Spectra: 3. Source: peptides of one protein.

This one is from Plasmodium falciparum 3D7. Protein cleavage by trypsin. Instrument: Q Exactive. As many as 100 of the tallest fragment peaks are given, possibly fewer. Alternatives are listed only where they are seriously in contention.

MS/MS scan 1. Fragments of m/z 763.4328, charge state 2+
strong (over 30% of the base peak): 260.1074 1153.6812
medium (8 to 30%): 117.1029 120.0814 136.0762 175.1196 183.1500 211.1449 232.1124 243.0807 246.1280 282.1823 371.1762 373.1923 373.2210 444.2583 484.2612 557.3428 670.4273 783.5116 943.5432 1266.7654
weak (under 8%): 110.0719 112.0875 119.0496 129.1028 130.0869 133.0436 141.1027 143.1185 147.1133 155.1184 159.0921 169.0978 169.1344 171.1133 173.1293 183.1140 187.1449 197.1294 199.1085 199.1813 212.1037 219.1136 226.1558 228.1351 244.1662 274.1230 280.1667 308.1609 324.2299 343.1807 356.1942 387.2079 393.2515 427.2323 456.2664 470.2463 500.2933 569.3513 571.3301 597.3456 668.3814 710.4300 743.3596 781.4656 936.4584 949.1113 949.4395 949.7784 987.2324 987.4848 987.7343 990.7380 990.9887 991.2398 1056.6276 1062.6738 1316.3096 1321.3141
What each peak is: immonium R-NH3 = 112.09, immonium C(cam) = 133.04, internal AP-CO = 141.10, internal AP = 169.10, internal PT-CO = 171.11, y1 = 175.12, internal LP-CO = 183.15, internal PT = 199.11, internal LP = 211.14, a2 = 232.11, internal C(+57.02)L-CO = 246.13, b2 = 260.11, internal C(+57.02)L = 274.12, internal LAP = 282.18, internal LPI = 324.23, y3-NH3 = 356.19, internal C(+57.02)LP = 371.18, b3 = 373.19, y3 = 373.22, internal IC(+57.02)L = 387.21, y4-NH3 = 427.23, y4 = 444.26, b4 = 470.25, internal C(+57.02)LPI = 484.26, internal IC(+57.02)LI = 500.29, y5 = 557.34, internal PIC(+57.02)LI = 597.35, y6 = 670.43, internal PIC(+57.02)LIL = 710.43, b6 = 743.36, y7 = 783.51, y8 = 943.54, y9 = 1056.63, y10 = 1153.68, y11 = 1266.77
Likeliest peptide: VC(+57.02)LPIC(+57.02)LILAPTR
Posterior probability: 0.99
Competing matches: none in contention

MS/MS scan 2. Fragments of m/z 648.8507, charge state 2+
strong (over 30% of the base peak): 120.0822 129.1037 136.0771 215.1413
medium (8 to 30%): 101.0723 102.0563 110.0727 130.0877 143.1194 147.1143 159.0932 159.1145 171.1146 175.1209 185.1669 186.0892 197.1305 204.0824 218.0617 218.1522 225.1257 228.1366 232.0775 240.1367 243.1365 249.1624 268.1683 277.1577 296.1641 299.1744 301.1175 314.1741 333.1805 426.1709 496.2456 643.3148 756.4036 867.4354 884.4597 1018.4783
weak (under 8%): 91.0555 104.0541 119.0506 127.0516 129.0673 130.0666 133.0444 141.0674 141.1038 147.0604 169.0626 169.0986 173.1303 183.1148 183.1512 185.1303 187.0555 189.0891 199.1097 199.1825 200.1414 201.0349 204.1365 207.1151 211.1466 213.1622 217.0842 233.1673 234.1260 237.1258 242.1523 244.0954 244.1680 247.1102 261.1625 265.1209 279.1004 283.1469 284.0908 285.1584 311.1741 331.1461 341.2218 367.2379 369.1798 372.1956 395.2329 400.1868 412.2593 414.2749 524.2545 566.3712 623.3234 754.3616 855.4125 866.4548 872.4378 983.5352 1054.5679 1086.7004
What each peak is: immonium Q = 101.07, a1 = 102.06, immonium F = 120.08, y1-H2O = 129.10, y1-NH3 = 130.09, immonium Y = 136.08, internal AV-CO = 143.12, y1 = 147.11, internal AV = 171.11, internal LA = 185.13, y2-H2O = 200.14, a2 = 215.14, y2 = 218.15, b2-H2O = 225.13, internal VQ = 228.14, internal IF-CO = 233.17, internal QI = 242.15, b2 = 243.14, internal IF = 261.16, internal YD = 279.10, b3-H2O = 296.16, internal AVQ = 299.17, b3 = 314.17, y3 = 333.18, internal VQI = 341.22, b4-H2O = 395.23, internal LAVQ = 412.26, internal FYD = 426.17, y4 = 496.25, y5 = 643.31, y6 = 756.40, y7-H2O = 866.45, y7-NH3 = 867.44, y7 = 884.46, y8 = 983.54, y9 = 1054.57
Likeliest peptide: ELAVQIFYDAK
Posterior probability: 0.90
Competing matches: none in contention

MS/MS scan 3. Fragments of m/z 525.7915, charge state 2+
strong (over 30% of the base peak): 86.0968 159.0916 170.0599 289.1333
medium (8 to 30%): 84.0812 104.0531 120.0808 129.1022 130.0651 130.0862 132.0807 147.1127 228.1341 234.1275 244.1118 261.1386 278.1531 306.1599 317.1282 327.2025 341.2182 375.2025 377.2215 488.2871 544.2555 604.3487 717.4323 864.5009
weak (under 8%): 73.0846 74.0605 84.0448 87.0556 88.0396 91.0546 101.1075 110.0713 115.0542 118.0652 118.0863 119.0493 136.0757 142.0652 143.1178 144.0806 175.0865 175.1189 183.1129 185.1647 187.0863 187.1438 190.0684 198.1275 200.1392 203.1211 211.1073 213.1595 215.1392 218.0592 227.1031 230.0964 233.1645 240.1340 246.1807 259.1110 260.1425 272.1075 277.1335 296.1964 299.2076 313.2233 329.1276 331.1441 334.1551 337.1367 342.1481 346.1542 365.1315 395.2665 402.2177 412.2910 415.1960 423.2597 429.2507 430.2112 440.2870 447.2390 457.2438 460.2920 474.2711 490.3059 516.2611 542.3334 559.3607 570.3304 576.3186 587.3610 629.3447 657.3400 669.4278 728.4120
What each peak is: immonium K-NH3 = 84.08, immonium L/I = 86.10, immonium N = 87.06, immonium K = 101.11, immonium M = 104.05, immonium F = 120.08, y1-H2O = 129.10, y1-NH3 = 130.09, y1 = 147.11, immonium W = 159.09, y2-H2O = 260.14, y2 = 278.15, a2 = 306.16, internal NLV = 327.20, b2 = 334.16, internal LNL = 341.22, internal FLN = 375.20, y3 = 377.22, internal LNLV = 440.29, b3 = 447.24, internal FLNL = 488.29, y4 = 490.31, b4-NH3 = 544.26, y5 = 604.35, b5-NH3 = 657.34, y6 = 717.43, y7 = 864.50
Likeliest peptide: WFLNLVMK
Posterior probability: 0.99
Competing matches: none in contention

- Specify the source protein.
  RNA helicase (PF3D7_0810600, Q8IAU1).

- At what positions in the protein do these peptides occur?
  VCLPICLILAPTR (449-461), ELAVQIFYDAK (462-472), WFLNLVMK (774-781).

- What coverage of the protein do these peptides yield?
  Covered: 32 of 941 residues = 3%.